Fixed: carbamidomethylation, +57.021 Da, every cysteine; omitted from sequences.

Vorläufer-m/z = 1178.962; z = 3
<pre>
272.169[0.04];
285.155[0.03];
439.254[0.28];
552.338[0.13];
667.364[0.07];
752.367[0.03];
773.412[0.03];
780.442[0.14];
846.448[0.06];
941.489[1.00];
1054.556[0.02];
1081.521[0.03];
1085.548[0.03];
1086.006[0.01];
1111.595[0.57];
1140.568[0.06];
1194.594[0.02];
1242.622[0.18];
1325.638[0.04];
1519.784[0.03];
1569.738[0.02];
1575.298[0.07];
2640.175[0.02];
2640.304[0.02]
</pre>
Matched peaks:
| m/z | ion |
|---|---|
| 439.254 | b4 |
| 552.338 | b5 |
| 667.364 | b6 |
| 780.442 | b7 |
| 941.489 | y8 |
| 1111.595 | y10 |
Leading candidate: DLPLLDLPMENATLALQAFLLMGLPWNAAQVR (tentative)
Observed mass: 3533.864 Da

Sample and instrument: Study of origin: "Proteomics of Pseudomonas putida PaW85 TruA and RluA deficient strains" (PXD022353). organism=Pseudomonas putida KT2440. Sample conditions: strain: PaW85 (KT2440 isogenic); material: whole cells; genotype: wild type; medium: M9 glucose + casamino acids; time: mid-log phase. Digested with trypsin. The data come from LTQ Orbitrap XL.